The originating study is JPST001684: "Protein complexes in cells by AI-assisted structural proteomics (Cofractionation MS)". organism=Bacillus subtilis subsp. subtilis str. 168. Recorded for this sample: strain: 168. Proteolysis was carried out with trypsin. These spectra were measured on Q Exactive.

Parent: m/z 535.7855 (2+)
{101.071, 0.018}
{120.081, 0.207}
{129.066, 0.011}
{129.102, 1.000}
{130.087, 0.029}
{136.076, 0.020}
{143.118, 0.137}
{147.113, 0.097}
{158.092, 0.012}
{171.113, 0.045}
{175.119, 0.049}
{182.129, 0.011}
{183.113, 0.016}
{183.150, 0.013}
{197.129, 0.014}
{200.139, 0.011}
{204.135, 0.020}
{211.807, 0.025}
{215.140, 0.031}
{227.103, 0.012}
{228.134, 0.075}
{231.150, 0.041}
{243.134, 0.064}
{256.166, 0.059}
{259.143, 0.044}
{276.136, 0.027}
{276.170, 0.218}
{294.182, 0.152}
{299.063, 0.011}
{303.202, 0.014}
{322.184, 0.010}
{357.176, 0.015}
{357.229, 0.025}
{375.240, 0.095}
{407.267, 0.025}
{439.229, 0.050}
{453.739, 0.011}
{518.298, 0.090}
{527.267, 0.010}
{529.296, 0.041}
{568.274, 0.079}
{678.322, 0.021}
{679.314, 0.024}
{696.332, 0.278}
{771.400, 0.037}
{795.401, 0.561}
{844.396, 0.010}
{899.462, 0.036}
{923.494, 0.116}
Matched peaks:
* 175.119 = y1 +R
* 439.229 = y3 +YT
* 568.274 = y4 +E
* 696.332 = y5 +Q
* 923.494 = y7 +KV
* 276.170 = b2 +FK
* 375.240 = b3 +V
* 795.401 = b6 +QEY
* 158.092 = y1-NH3
* 678.322 = y5-H2O
* 453.739 = y7-NH3++
* 259.143 = b2-NH3
* 357.229 = b3-H2O
* 527.267 = precursor-NH3++
* 200.139 = internal VQ-CO
* 228.134 = internal VQ
* 357.176 = internal VQE
* 101.071 = imm(Q)
* 120.081 = imm(F)
* 136.076 = imm(Y)
Top hit: FKVQEYTR (prob. 99%)
Bond coverage: 7 of 7
Organism: Bacillus subtilis
Neutral mass: 1069.556 Da